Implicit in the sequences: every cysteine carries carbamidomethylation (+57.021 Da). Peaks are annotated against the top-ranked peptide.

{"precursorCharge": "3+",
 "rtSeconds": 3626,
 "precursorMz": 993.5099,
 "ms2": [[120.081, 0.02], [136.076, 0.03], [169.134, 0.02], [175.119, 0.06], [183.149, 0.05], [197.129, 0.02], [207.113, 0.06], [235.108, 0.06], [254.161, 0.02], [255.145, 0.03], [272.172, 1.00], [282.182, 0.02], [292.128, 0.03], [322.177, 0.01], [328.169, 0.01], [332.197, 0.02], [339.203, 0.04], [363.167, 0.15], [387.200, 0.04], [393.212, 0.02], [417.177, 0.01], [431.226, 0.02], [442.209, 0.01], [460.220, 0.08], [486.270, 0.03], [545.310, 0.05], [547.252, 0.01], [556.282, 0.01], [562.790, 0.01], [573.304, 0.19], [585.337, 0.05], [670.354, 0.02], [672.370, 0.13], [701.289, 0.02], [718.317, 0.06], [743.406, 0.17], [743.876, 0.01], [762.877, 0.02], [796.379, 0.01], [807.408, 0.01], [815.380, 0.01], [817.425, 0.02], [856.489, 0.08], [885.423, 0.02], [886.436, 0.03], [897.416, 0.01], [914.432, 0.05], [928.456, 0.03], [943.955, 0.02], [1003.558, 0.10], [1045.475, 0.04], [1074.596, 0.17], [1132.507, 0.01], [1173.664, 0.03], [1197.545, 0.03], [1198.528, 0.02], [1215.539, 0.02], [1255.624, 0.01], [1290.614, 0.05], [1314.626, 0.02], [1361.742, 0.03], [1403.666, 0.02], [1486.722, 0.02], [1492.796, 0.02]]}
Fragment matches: y1 175.119, y2 272.172, y3 387.200, y4 486.270, y5 585.337, y6 672.370, y7 743.406, y8 856.489, y9 1003.558, y10 1074.596, y11 1173.664, y13 1361.742, y14 1492.796, b2 235.108, b3 363.167, b4 460.220, b5 573.304, b6 670.354, b7 817.425, b12 1290.614, b14 1486.722, y2-H2O 254.161, y2-NH3 255.145, b4-H2O 442.209, b5-NH3 556.282, a2 207.113, a5 545.310, internal PV-CO 169.134, internal PV 197.129, internal YQ 292.128, internal PVM 328.169, internal AFL 332.197, internal QPI 339.203, internal PFSQS 547.252, F immonium 120.081, Y immonium 136.076
Candidate sequences:
1) AYQPIPFSQSGNPVMSTVAFLASVVDPR: 99%
Molecular formula: C135H208N34O40S | Theoretical neutral mass: 2977.5008 Da | Matched intensity: 82% | Protein: SWI/SNF complex subunit SMARCC2 (SMARCC2, Q8TAQ2) | Protein positions: 660-687

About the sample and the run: Organism: Homo sapiens. Fragmentation | HCD.